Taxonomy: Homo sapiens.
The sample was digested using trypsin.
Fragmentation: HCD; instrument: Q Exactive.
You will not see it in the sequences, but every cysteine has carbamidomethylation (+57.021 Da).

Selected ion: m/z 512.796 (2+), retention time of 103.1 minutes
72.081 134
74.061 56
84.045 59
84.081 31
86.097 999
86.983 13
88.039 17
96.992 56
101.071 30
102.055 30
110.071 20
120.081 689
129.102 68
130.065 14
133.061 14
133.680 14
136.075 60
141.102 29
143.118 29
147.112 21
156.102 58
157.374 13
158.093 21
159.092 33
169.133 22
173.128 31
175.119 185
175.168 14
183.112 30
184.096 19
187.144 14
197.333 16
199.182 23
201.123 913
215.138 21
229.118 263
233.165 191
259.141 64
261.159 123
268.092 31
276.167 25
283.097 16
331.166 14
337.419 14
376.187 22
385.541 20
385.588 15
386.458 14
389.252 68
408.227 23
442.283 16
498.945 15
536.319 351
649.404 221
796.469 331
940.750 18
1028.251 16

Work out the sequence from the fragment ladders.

Precursor neutral mass is 1023.577 Da (m/z 512.796, charge state 2+).

The y ladder begins at 19.018 (water plus a proton) and is read from the C-terminus:
y1 175.119: +156.101 = R
y2 276.167: +101.048 = T
y3 389.252: +113.085 = L/I
y4 536.319: +147.067 = F
y5 649.404: +113.085 = L/I
y6 796.469: +147.065 = F
Mass difference, last y ion to MH+: 228.12 = a gap that could be D + L/I, or E + V

b series, N-terminal end first, starting from the mass of a proton (1.007):
b2 229.118: +228.111 = a gap that could be D + L/I, or E + V, or M + P
b3 376.187: +147.069 = F

Together the steps give [228.111 Da]FLFLTR, with each open stretch written as its mass. I and L are not distinguished.

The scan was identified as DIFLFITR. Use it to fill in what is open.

DI accounts for the 228.111 gap (calc. 228.111).
Calculated mass 1023.575 Da; observed 1023.577 Da.

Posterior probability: 99%
Explained peaks: immonium L/I at 86.10; a2 at 201.12; immonium F at 120.08; y4 at 536.32; y6 at 796.47; b2 at 229.12; y5 at 649.40; internal IF-28 at 233.17; y1 at 175.12; internal IF at 261.16; y3 at 389.25; y2-17 at 259.14; immonium T at 74.06; y2 at 276.17; internal FLF at 408.23; b3 at 376.19; internal IT at 215.14; y1-17 at 158.09; a1 at 88.04; internal IT-28 at 187.14